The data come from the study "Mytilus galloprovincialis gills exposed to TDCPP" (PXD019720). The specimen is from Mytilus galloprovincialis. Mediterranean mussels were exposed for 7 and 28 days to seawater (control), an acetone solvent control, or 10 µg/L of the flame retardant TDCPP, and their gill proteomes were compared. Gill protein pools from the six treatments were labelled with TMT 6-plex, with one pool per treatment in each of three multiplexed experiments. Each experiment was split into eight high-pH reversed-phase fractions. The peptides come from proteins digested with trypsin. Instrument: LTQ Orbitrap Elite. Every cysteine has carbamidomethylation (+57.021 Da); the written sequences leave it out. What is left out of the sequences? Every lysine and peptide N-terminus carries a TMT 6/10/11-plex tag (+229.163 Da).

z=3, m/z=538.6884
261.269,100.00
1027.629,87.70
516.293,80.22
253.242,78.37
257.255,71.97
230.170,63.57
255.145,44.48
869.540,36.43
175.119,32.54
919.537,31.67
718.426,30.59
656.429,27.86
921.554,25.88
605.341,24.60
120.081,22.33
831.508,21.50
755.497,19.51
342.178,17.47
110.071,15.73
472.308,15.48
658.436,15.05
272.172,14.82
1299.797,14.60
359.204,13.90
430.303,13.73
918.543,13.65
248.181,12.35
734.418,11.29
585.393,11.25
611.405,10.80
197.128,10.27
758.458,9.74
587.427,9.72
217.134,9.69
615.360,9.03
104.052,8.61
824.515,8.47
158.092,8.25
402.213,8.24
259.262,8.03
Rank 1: KPVILFVPSR
Match probability: 0.98
Other candidates: nothing close
Chemical formula: C72[13C]8H134N16[15N]2O16
Calculated monoisotopic mass: 1613.0434 Da
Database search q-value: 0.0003
Protein match: U5 small nuclear ribonucleoprotein 200 kDa helicase (MGAL_10B073814, A0A8B6CVL6)
Residues the ladder does not order: P2-V3, F6-V7, P8-S9
Interpreted peaks:
  175.119 y1
  359.204 y3
  605.341 y5
  718.426 y6
  831.508 y7
  1027.629 y9
  587.427 b1
  158.092 y1-NH3
  342.178 y3-NH3
  120.081 imm(F)
  230.170 cleaved tag